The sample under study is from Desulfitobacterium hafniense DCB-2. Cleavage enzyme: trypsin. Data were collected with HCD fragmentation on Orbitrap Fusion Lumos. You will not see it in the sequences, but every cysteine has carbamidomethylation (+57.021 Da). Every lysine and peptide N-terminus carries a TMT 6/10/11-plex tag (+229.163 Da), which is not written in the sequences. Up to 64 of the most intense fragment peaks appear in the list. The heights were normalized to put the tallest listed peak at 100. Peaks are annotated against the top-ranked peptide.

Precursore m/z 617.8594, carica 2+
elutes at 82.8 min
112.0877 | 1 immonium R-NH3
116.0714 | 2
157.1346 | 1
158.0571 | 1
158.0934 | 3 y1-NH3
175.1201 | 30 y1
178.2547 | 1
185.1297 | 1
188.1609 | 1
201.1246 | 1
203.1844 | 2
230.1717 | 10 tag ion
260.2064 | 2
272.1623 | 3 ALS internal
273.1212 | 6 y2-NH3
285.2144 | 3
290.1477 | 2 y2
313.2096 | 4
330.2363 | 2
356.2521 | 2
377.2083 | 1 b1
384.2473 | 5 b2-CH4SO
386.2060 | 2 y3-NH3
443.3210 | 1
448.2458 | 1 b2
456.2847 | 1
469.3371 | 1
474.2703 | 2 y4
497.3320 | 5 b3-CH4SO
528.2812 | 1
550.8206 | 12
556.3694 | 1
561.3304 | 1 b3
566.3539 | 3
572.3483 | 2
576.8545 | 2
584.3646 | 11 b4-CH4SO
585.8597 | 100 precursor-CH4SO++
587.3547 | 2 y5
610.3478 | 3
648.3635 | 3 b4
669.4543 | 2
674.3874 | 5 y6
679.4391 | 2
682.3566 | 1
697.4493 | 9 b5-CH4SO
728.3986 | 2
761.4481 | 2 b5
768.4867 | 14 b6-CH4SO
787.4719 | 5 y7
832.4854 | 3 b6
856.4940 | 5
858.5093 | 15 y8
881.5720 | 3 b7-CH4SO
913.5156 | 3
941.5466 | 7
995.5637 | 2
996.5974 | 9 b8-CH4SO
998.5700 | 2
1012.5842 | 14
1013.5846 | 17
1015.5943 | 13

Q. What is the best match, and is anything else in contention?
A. M[+15.9949]ALSLAIDR - 0.99

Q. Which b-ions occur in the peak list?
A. b1, b2, b3, b4, b5 and b6.

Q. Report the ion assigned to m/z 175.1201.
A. m/z 175.1201 represents y1, namely the last residue (R), charge 1+.